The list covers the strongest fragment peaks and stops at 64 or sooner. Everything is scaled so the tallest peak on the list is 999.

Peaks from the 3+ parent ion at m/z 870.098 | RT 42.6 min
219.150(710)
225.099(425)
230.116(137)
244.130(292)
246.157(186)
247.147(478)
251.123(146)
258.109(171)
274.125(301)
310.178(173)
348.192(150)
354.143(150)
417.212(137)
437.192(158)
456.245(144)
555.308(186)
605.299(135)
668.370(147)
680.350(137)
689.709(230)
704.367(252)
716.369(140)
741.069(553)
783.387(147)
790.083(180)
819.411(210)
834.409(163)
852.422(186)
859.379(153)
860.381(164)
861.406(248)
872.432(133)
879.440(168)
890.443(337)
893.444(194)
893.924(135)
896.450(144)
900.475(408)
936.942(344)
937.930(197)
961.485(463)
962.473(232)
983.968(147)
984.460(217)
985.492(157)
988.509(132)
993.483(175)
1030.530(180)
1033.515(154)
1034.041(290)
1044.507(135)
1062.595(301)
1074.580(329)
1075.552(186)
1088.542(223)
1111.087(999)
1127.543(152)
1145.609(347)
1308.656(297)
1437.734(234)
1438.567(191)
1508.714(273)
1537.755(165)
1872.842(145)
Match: VFTSSTISGGYAEYALAADH(cam)TVYK
ID confidence: medium
Other possibilities: none
Fragment assignments:
- y2, 310.178
- y5, 704.367
- y6, 819.411
- y7, 890.443
- y8, 961.485
- y10, 1145.609
- y11, 1308.656
- y13, 1508.714
- y17, 1872.842
- y17++, 936.942
- y18++, 993.483
- b2, 247.147
- b3, 348.192
- y7-H2O, 872.432
- y18-H2O++, 984.460
- b4-H2O, 417.212
- b6-H2O, 605.299
- a2, 219.150
- AAD internal, 258.109

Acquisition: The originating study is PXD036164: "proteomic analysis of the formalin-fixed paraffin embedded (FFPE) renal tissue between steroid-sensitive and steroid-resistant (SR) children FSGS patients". The specimen is from Homo sapiens. Sample conditions: material: kidney biopsy, formalin-fixed paraffin-embedded; clinical group: focal segmental glomerulosclerosis (children). The protein sample was treated with trypsin for digestion. Acquisition details: instrument Q Exactive HF, fragmentation HCD.